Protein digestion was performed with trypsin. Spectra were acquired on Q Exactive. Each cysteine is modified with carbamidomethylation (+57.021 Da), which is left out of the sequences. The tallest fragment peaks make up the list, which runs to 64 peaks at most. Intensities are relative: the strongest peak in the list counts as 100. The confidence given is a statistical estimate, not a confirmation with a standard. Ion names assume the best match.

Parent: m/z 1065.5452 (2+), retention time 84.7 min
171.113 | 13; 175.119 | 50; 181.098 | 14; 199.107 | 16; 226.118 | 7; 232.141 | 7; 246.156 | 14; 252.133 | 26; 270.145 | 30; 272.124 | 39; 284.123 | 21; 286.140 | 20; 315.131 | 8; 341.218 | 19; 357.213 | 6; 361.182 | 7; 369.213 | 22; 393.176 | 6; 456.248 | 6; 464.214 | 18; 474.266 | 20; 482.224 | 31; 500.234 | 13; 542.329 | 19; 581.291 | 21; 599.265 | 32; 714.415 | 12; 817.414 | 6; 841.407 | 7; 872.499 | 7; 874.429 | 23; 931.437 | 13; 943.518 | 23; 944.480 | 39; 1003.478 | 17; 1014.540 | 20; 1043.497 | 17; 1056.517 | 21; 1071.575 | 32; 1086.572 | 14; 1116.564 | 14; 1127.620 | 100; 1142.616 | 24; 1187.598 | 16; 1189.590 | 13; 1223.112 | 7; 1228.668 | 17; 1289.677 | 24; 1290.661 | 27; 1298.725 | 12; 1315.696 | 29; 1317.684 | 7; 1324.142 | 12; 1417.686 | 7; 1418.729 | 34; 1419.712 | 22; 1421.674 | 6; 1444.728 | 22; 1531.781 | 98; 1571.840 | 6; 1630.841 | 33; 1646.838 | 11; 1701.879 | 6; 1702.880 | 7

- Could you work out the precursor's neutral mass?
  The expression (m/z − 1.00728) × 2 evaluates to 2129.076 Da.

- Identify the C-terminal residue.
  Arginine, R.

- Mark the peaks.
  y(1) +R = 175.119 | y(3) +AD = 361.182 | y(4) +L = 474.266 | y(7) +WLV = 872.499 | y(10) +PGT = 1127.620 | y(11) +T = 1228.668 | y(12) +S = 1315.696 | y(13) +E = 1444.728 | y(14) +S = 1531.781 | y(15) +V = 1630.841 | y(16) +A = 1701.879 | b(5) = 500.234 | b(5)-H2O = 482.224 | b(6)-H2O = 581.291 | PTA-H2O internal = 252.133 | PTA internal = 270.145 | STP internal = 286.140 | PTAV internal = 369.213 | PTAVS internal = 456.248 | y(16)+i = 1702.880

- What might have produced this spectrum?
  ETPTAVSESTPGTWLVLADR
Match confidence: 99%
Runners-up: none close

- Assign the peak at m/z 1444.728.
  At m/z 1444.728 the ion is y(13), which denotes the last 13 residues (ESTPGTWLVLADR), charge 1+.